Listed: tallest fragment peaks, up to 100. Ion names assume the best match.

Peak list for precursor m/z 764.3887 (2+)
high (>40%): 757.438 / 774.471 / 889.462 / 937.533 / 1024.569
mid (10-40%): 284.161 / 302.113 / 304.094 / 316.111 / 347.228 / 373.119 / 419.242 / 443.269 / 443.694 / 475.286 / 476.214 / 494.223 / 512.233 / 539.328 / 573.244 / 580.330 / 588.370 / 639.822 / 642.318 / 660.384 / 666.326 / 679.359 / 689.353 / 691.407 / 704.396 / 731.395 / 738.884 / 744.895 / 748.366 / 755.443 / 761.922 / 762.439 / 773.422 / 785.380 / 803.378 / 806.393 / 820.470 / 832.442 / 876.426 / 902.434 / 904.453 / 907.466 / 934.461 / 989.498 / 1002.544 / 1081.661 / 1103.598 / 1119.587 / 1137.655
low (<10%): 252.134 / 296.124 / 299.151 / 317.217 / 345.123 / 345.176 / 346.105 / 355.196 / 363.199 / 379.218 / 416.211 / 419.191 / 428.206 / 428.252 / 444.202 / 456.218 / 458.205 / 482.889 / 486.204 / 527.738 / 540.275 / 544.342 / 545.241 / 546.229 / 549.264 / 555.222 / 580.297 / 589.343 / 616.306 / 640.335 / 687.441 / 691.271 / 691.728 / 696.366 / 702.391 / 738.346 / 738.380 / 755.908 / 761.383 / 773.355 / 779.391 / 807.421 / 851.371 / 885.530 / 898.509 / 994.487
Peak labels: 347.228 y3; 475.286 y4; 588.370 y5; 687.441 y6; 774.471 y7; 937.533 y8; 1024.569 y9; 1137.655 y10; 304.094 b3; 757.438 y7-NH3; 373.119 b4-H2O; 486.204 b5-H2O; 345.176 int GSLS; 428.252 int SVLQ
Call: MDGSLSYSVLQTVK [99%]
Mods: none
Calculated monoisotopic mass: 1526.7650 Da
Error: -1.4 ppm
Matched intensity: 29%
Backbone bonds with an ion: 9 of 13
Another precursor seems to contribute: LSTPPGPPVFNTPVKPAAVPFR/3 at m/z 763.76, with 419.242 y3; 589.343 y5; 660.384 y6; 885.530 y8

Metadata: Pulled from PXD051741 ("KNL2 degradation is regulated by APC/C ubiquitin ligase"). Material from Arabidopsis thaliana was analysed. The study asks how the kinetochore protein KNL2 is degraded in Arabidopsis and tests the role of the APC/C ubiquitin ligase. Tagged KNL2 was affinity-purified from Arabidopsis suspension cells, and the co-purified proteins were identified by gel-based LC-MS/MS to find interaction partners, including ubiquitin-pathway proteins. The enzyme used for digestion was trypsin. The measurements were made on maXis.